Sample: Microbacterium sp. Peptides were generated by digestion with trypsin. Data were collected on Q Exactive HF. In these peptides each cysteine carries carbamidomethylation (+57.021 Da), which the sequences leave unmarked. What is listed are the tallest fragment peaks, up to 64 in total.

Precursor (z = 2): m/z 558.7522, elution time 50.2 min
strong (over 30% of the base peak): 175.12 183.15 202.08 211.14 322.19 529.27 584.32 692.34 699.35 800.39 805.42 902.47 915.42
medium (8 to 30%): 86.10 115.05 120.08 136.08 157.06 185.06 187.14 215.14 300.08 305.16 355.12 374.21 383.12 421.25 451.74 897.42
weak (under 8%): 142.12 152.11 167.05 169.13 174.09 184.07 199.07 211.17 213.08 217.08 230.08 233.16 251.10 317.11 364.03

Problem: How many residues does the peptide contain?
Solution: 9 residues.

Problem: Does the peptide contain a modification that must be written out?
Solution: The answer is no.

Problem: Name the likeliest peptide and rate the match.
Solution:
* SNDTDYVFR	99%

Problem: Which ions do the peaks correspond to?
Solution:
* 175.12 = y1
* 322.19 = y2
* 421.25 = y3
* 584.32 = y4
* 699.35 = y5
* 800.39 = y6
* 915.42 = y7
* 202.08 = b2
* 317.11 = b3
* 305.16 = y2-NH3
* 897.42 = y7-H2O
* 184.07 = b2-H2O
* 185.06 = b2-NH3
* 300.08 = b3-NH3
* 174.09 = a2
* 199.07 = int. DT-H2O
* 217.08 = int. DT
* 230.08 = int. ND
* 120.08 = imm. F
* 136.08 = imm. Y
Probably mixed in: LTPLYPQER, 2+, precursor 558.81. Ions: b2 215.14, y4 529.27, y5 692.34, y6 805.42, y7 902.47